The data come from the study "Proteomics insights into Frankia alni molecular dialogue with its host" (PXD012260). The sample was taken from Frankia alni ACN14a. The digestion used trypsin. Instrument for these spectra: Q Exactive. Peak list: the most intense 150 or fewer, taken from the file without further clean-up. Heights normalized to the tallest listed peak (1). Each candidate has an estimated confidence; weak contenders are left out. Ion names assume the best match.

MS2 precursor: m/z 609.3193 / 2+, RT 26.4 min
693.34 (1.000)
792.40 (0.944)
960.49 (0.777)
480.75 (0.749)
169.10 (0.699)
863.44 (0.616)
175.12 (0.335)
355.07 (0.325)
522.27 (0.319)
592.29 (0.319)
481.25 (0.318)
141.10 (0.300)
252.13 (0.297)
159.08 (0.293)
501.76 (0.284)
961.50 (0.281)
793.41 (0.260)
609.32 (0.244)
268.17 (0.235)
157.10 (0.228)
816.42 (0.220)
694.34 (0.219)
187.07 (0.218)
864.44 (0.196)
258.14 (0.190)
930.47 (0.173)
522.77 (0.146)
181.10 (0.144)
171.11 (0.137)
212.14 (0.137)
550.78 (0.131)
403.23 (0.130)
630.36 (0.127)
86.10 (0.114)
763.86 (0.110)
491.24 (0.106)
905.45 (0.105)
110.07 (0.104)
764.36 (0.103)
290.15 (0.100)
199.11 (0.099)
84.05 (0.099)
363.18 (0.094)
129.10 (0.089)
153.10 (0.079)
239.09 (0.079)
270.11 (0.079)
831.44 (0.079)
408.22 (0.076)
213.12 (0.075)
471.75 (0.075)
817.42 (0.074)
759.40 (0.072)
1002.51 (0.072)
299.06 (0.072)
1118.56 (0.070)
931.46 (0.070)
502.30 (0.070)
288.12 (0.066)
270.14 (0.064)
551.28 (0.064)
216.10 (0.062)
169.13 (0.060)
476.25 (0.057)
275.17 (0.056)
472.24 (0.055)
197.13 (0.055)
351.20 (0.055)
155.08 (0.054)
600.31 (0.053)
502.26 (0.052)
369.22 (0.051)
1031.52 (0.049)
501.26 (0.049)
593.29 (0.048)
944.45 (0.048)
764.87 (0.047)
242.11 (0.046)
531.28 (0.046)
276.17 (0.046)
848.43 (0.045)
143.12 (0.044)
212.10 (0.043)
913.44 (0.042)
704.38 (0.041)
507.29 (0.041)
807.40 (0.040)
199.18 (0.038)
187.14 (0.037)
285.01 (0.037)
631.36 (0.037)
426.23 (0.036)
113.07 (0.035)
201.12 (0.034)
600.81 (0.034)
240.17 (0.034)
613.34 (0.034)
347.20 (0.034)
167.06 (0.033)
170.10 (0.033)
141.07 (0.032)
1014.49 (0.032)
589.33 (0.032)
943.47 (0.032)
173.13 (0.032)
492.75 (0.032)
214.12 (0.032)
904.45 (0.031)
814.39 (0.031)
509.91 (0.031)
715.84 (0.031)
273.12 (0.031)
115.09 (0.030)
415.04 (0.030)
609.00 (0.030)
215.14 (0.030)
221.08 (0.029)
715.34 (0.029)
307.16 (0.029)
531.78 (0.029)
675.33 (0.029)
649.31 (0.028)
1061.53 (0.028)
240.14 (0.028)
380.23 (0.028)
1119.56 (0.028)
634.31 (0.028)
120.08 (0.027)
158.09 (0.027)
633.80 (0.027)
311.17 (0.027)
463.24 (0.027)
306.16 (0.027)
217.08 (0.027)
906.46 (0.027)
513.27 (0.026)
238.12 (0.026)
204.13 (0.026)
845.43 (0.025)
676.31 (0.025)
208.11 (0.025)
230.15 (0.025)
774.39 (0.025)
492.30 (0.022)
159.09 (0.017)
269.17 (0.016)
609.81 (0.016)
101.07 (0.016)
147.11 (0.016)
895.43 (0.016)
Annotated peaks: 175.12: y1, 306.16: y2, 363.18: y3, 491.24: y4, 592.29: y5, 693.34: y6, 792.40: y7, 863.44: y8, 960.49: y9, 480.75: y9++, 1061.53: y10, 531.28: y10++, 1118.56: y11, 157.10: b2, 258.14: b3, 426.23: b5, 158.09: y1-NH3, 675.33: y6-H2O, 676.31: y6-NH3, 774.39: y7-H2O, 845.43: y8-H2O, 943.47: y9-NH3, 471.75: y9-H2O++, 472.24: y9-NH3++, 522.27: y10-H2O++, 550.78: y11-H2O++, 240.14: b3-H2O, 408.22: b5-H2O, 507.29: b6-H2O, 129.10: a2, 230.15: a3, 600.31: parent-H2O++, 609.32: parent++, 141.07: int GT-H2O, 141.10: int PA-CO, 143.12: int AV-CO, 159.08: int GT, 169.10: int PA, 171.11: int AV, 173.13: int VT-CO, 181.10: int TP-H2O, 199.11: int TP, 201.12: int VT, 252.13: int TPA-H2O, 268.17: int PAV, 270.14: int TPA, 84.05: imm. Q-NH3, 101.07: imm. Q, 170.10: int PA isotope, 269.17: int PAV isotope, 481.25: y9++ isotope, 522.77: y10-H2O++ isotope, 531.78: y10++ isotope, 551.28: y11-H2O++ isotope, 593.29: y5 isotope, 600.81: parent-H2O++ isotope, 694.34: y6 isotope, 793.41: y7 isotope, 864.44: y8 isotope, 961.50: y9 isotope, 1119.56: y11 isotope
Assignment: VGTPAVTTQGMR
Certainty: 99%
Next best: none
Elemental formula: C50H88N16O17S
Intensity explained: 67%
Backbone bonds with an ion: 11 of 11
Protein's organism: Frankia alni
Observed mass: 1216.624 Da
Stretches of unproven order: none